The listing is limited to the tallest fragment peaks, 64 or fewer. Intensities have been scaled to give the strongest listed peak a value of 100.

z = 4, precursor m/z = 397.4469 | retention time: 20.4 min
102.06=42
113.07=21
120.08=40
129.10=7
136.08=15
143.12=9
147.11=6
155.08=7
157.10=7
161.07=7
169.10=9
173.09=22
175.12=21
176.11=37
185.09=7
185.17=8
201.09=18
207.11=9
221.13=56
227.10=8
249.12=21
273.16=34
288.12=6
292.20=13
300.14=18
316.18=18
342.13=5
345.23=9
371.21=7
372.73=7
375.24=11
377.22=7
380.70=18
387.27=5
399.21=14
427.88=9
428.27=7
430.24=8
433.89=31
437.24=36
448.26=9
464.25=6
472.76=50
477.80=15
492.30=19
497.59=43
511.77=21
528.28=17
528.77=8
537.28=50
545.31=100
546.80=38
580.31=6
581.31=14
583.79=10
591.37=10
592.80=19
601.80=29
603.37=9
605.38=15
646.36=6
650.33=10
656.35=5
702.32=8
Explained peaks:
y1+	175.12
y4++	316.18
y5++	380.70
y6++	437.24
y7++	472.76
y8++	537.28
y9++	601.80
y10++	650.33
y10+++	433.89
b2+	201.09
b3+	288.12
y7-NH3++	464.25
y8-H2O++	528.28
y8-NH3++	528.77
y9-H2O++	592.80
a2+	173.09
immonium E	102.06
immonium Y	136.08
Sequence: AESPEEALEHYRR
Certainty: 99%
Competing matches: nothing close
Modifications: none | Formula: C67H103N21O24 | Theoretical neutral mass: 1585.7485 Da | Cleavages seen: 9 of 12 | Organism: Nitratidesulfovibrio vulgaris

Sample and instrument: The study's record names Nitratidesulfovibrio vulgaris str. Hildenborough and Methanococcus maripaludis S2. Sample conditions: material: whole cells; medium: CCMA medium, anaerobic, 37 °C; time: stationary phase. Digestion of the proteins employed trypsin. Spectra were recorded on Orbitrap Exploris 480 using HCD fragmentation.